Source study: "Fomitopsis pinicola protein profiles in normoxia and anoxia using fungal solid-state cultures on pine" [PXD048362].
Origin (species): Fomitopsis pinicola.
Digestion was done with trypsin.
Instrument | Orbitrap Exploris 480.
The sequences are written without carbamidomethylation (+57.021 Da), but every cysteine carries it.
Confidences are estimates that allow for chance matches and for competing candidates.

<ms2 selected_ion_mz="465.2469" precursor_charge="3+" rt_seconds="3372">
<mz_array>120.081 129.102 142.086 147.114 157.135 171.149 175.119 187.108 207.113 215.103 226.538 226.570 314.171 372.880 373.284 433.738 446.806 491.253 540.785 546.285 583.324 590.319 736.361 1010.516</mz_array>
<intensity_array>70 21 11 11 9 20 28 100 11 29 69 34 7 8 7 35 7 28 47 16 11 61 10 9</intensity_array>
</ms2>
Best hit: DVVVDIVCYRR
Reliability: almost certain, 99%
Elemental formula: C60H100N18O18S
Error: +0.4 ppm
Share of listed intensity explained: 52%
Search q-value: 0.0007
Neutral mass: 1392.719 Da
Residues the ladder does not order: D1-V2, I6-R10
Annotated peaks: 187.108 is a2 | 590.319 is y9++ | 540.785 is y8++ | 433.738 is y6++ | 215.103 is b2 | 175.119 is y1 | 491.253 is y7++ | 736.361 is y5-NH3 | 314.171 is b3